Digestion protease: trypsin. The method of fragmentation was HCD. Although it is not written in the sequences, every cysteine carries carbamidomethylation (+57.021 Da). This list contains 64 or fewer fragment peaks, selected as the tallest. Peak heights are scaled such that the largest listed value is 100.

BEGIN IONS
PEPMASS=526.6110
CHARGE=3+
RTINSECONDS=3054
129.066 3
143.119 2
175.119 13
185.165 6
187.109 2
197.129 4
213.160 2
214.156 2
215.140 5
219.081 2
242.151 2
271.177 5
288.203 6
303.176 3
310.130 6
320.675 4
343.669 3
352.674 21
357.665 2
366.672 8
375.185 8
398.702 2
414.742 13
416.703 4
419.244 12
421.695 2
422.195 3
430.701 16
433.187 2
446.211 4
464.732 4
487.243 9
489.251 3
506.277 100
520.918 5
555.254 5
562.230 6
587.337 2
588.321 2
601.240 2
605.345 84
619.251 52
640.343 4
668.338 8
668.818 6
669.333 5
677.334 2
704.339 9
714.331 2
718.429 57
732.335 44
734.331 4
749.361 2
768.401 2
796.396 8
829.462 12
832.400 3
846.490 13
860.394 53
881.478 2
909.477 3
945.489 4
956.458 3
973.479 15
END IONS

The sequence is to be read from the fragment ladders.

The 3+ precursor at m/z 526.6110 corresponds to a neutral mass of 1576.811 Da.

The y series goes from the C-terminus, and its starting value is water plus a proton (19.018):
y1 175.119: +156.101 = R
y2 288.203: +113.084 = L/I
y3 419.244: +131.041 = M
y4 506.277: +87.033 = S
y5 605.345: +99.068 = V
y6 718.429: +113.084 = L/I
y7 846.490: +128.061 = Q
What remains between the final y ion and the whole peptide (MH+)? 731.33 = a gap, left open

b ladder, read from the N-terminal end, beginning with a proton (1.007):
b 433.187: +432.180 = a gap, left open
b 562.230: +129.043 = E
b 619.251: +57.021 = G
b 732.335: +113.084 = L/I
b 860.394: +128.059 = Q
b 973.479: +113.085 = L/I

The steps fix <gap 432.180>EGLQLVSMLR, where a mass stands for residues that they leave open. Any L could be I.

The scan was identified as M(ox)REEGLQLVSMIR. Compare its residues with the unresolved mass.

The gap of 432.180 is M(ox)RE, calculated 432.179.
The whole peptide comes to 1576.807 Da, against 1576.811 measured.

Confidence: high
Matched peaks: 175.12 = y1, 288.20 = y2, 419.24 = y3, 506.28 = y4, 605.35 = y5, 303.18 = y5^2, 718.43 = y6, 846.49 = y7, 433.19 = b3, 562.23 = b4, 619.25 = b5, 310.13 = b5^2, 732.34 = b6, 366.67 = b6^2, 860.39 = b7, 430.70 = b7^2, 973.48 = b8, 487.24 = b8^2, 271.18 = y2-NH3, 489.25 = y4-NH3, 587.34 = y5-H2O, 588.32 = y5-NH3, 829.46 = y7-NH3, 414.74 = y7-H2O^2, 555.25 = b5-CH4SO, 601.24 = b5-H2O, 668.34 = b6-CH4SO, 714.33 = b6-H2O, 357.67 = b6-H2O^2, 796.40 = b7-CH4SO, 421.70 = b7-H2O^2, 909.48 = b8-CH4SO, 956.46 = b8-NH3, 704.34 = a6, 832.40 = a7, 945.49 = a8, 185.17 = internal LV-CO, 187.11 = internal VS, 213.16 = internal LV, 214.16 = internal LQ-CO, 219.08 = internal SM, 242.15 = internal LQ